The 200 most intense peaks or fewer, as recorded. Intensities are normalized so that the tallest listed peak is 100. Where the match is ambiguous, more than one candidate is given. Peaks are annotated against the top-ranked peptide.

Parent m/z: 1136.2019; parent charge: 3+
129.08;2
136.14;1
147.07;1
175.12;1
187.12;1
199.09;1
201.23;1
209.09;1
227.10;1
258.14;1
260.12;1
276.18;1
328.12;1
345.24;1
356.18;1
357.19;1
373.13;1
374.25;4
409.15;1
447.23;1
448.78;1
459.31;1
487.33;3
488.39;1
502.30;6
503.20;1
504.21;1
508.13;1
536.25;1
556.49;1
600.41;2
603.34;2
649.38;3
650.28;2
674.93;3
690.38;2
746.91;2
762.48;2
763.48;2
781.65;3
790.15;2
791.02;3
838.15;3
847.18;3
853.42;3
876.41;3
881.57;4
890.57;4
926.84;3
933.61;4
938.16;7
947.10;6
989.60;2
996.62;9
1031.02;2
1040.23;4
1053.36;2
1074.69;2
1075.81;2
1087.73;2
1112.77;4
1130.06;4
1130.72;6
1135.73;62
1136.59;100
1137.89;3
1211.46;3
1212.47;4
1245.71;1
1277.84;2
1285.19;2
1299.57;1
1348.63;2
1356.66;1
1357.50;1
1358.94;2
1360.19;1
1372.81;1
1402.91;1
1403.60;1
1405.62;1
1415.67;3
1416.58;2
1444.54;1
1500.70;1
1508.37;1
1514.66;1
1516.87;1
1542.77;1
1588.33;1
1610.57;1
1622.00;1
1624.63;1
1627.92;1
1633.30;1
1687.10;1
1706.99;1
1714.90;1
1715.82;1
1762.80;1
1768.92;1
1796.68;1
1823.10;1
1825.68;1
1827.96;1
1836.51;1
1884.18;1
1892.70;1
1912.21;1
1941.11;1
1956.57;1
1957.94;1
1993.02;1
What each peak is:
y(1) +K	147.07
y(2) +E	276.18
y(4) +PE	502.30
y(5) +T	603.34
y(6) +S	690.38
y(7) +Y	853.42
y(13)	1415.67
y(16) +SLV	1714.90
y(17) +L	1827.96
y(23)^2+	1212.47
b(11)	1211.46
b(12) +H	1348.63
b(12)^2+	674.93
b(13) +G	1405.62
b(14)^2+ +S	746.91
b(16)^2+ +SL	847.18
b(17)^2+ +S	890.57
b(18)^2+ +L	947.10
b(19)^2+ +V	996.62
b(20)^2+ +S	1040.23
b(25)^2+	1277.84
b(27)^2+ +YS	1402.91
b(31)^3+	1087.73
y(1)-18	129.08
y(2)-18	258.14
b(17)-18^2+	881.57
b(18)-18^2+	938.16
b(20)-18^2+	1031.02
b(21)-18^2+	1074.69
b(31)-18^2+	1622.00
imm Y	136.14
y(4) isotope	503.20
y(13) isotope	1416.58
y(16) isotope	1715.82
Best hit: SGSFRDGFEEVHGSSLSLVSSTSSIYSTPEEK
Confidence: confident
Close rivals: none
Mods: none | Calculated monoisotopic mass: 3405.5848 Da | Error: -0.3 ppm | Intensity explained: 25% | From protein: Neuron navigator 2 (Nav2, V9GXT3) | Stretches of unproven order: S1-E9, E10-V11, S21-I25, P29-E30

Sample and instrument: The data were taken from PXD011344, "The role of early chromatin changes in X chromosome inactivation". Taxonomy: Mus musculus. Recorded for this sample: strain: TX1072 female embryonic stem cell line or derived clone; material: embryonic stem cell nuclear extract; extract: anti-FLAG immunoprecipitation, on-bead digest. The peptides result from digestion with trypsin. Which instrument and fragmentation? Orbitrap Fusion and HCD. MS2 resolution: low (0.5 m/z tolerance).